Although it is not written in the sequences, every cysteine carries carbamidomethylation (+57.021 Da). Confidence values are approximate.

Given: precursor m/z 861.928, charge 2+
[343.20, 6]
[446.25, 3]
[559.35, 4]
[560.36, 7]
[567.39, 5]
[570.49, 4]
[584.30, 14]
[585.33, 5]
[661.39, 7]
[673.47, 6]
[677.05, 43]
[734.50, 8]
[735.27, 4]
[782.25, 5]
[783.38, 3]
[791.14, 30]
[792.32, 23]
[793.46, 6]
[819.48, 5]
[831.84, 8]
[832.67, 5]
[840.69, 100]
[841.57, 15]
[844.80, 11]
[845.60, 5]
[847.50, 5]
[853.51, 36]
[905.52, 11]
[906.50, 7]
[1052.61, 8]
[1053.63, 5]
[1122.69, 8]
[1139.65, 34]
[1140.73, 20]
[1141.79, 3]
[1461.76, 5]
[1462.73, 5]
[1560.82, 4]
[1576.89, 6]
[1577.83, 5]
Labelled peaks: y11++ = 677.05; y9 = 1139.65; y13++ = 791.14; y9 isotope = 1140.73; b5 = 584.30; y7 = 905.52; y12++ = 734.50; y8 = 1052.61; y9-NH3 = 1122.69; y7 isotope = 906.50; y5 = 661.39; b13 = 1576.89; a3 = 343.20; y8 isotope = 1053.63; b5 isotope = 585.33; b13 isotope = 1577.83; b5-NH3 = 567.39; b12 = 1461.76; b12 isotope = 1462.73; y9++ = 570.49
Best hit: (carb)-VLDNVSFIMNREDK (prob. 85%)
PTMs: carbamylation on the N-terminus; Formula: C73H119N21O25S; Intensity explained: 48%; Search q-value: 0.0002; Protein: Uncharacterized ABC transporter ATP-binding protein YkpA (ykpA, O31716); Species: Bacillus subtilis; Precursor neutral mass: 1721.841 Da; Residues the ladder does not order: N4-V5, I8-M9, N10-E12

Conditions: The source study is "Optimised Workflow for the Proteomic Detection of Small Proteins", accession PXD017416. The sample analysed here came from Bacillus subtilis subsp. subtilis str. 168. Sample details: strain: 168 trp+; material: cells; extract: Lys-C digest; method: LTQ Orbitrap Elite, CID. Fragmentation mode: CID. The fragment scans are low resolution (about ±0.5 m/z).